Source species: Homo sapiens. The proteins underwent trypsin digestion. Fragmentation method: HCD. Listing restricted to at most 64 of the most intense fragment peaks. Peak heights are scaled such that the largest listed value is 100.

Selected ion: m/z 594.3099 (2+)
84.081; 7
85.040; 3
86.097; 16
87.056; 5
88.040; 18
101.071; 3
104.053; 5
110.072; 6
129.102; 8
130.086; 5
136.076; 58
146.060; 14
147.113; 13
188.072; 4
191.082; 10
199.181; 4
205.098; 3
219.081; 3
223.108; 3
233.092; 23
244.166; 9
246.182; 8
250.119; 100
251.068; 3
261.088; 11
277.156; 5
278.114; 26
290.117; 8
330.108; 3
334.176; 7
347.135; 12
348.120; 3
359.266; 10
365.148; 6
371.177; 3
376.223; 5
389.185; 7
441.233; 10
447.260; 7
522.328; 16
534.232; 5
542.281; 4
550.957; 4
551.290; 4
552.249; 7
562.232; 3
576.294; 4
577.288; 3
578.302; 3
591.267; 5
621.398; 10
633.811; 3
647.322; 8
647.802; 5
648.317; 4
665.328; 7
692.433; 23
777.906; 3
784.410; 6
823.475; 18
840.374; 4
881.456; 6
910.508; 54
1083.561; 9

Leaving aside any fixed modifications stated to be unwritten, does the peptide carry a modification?
No modification to report.

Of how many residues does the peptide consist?
10 residues long.

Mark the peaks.
147.113 [y1 +K] | 246.182 [y2 +V] | 359.266 [y3 +L] | 522.328 [y4 +Y] | 621.398 [y5 +V] | 692.433 [y6 +A] | 823.475 [y7 +M] | 910.508 [y8 +S] | 278.114 [b2 +NY] | 365.148 [b3 +S] | 129.102 [y1-H2O] | 130.086 [y1-NH3] | 261.088 [b2-NH3] | 347.135 [b3-H2O] | 348.120 [b3-NH3] | 87.056 [a1] | 250.119 [a2] | 219.081 [internal-SM] | 277.156 [internal-YL] | 290.117 [internal-SMA] | 334.176 [internal-AVY] | 376.223 [internal-VYL] | 389.185 [internal-SMAV] | 447.260 [internal-AVYL] | 84.081 [Imm-K-NH3] | 86.097 [Imm-L/I] | 104.053 [Imm-M] | 136.076 [Imm-Y]

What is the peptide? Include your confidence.
NYSMAVYLVK 99%

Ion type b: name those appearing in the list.
b2 and b3.